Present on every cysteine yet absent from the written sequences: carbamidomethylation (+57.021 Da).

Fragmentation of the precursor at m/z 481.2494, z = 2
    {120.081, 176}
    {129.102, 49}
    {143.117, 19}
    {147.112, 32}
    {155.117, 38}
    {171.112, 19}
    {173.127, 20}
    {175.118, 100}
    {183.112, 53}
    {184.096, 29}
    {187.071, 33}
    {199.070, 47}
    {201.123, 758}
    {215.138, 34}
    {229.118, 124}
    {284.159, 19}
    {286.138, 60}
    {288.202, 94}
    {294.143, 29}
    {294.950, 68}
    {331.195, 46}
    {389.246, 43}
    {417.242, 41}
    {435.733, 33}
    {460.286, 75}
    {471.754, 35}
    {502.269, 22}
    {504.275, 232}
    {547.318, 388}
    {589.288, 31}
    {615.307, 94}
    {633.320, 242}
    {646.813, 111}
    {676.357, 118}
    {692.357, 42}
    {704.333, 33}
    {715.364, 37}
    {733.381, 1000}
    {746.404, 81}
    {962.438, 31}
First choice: N[+0.9840]LGESATLR [0.99]
PTMs: deamidation on N1 | Precursor error: -3.5 ppm | Protein match: Zinc finger HIT domain-containing protein 3 (ZNHIT3, Q15649) | Species: Homo sapiens | Order taken from the database: N1-L2
Peak identities: 733.381 = y7; 201.123 = a2; 547.318 = y5; 229.118 = b2; 676.357 = y6; 175.118 = y1; 288.202 = y2; 460.286 = y4; 286.138 = b3; 389.246 = y3; 715.364 = y7-H2O; 215.138 = TL internal; 187.071 = GE internal; 143.117 = LG-CO internal; 171.112 = LG internal

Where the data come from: Organism(s): Homo sapiens. The proteins had been digested by trypsin. Tandem mass spectra were obtained by HCD.